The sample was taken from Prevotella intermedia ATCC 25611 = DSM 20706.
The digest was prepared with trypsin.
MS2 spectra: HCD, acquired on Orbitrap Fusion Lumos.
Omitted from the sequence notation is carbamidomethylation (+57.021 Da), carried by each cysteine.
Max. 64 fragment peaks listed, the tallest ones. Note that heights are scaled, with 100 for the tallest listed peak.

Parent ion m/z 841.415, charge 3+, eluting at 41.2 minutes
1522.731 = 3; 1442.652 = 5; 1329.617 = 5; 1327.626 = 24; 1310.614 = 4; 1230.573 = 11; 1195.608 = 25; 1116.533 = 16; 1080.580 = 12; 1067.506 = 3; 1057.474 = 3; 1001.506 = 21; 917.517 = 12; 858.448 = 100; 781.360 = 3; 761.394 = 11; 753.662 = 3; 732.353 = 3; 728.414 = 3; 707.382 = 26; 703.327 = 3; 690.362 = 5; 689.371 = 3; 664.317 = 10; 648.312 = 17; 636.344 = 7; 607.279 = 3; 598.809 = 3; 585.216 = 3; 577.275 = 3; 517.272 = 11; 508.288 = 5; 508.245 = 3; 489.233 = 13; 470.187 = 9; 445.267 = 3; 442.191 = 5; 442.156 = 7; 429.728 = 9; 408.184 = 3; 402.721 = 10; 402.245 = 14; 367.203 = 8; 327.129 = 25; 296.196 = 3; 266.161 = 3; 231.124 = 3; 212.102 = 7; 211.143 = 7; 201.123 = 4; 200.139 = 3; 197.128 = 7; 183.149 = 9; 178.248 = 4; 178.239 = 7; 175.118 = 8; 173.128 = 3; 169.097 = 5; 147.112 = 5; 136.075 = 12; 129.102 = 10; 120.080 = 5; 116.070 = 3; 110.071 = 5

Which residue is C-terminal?
R, that is, arginine.

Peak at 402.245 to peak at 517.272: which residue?
gap=115.027; residue=aspartate (D); residue mass=115.027

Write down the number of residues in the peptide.
A total of 21 residues.

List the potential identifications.
KHEIQAPIYDPNDE(me)PLMDNIR
Confidence: fairly high, 90%
Could also be: n/a

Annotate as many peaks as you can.
175.118 -> y1 +R, 402.245 -> y3 +NI, 517.272 -> y4 +D, 648.312 -> y5 +M, 761.394 -> y6 +L, 858.448 -> y7 +P, 429.728 -> y7^2+, 1001.506 -> y8 +E(me), 1116.533 -> y9 +D, 1230.573 -> y10 +N, 1327.626 -> y11 +P, 664.317 -> y11^2+, 1442.652 -> y12 +D, 266.161 -> b2 +KH, 508.288 -> b4 +EI, 636.344 -> b5 +Q, 707.382 -> b6 +A, 402.721 -> b7^2+ +P, 917.517 -> b8 +I, 1080.580 -> b9 +Y, 1195.608 -> b10 +D, 607.279 -> y10-NH3^2+, 689.371 -> b6-H2O, 169.097 -> internal-AP, 183.149 -> internal-PI-CO, 211.143 -> internal-PI, 212.102 -> internal-PN, 327.129 -> internal-DPN, 442.156 -> internal-DPND, 470.187 -> internal-PNDE(me), 489.233 -> internal-PIYD, 110.071 -> imm(H), 136.075 -> imm(Y)

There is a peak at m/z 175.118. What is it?
The ion y1 accounts for m/z 175.118: the last residue (R), charge 1+.

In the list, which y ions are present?
y1, y3, y4, y5, y6, y7, y8, y9, y10, y11 and y12.

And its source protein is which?
UDP-3-O-acyl-N-acetylglucosamine deacetylase (lpxC, A0A2A6EID3), residues 304 to 324 (not unique: other genes encoding it, 1).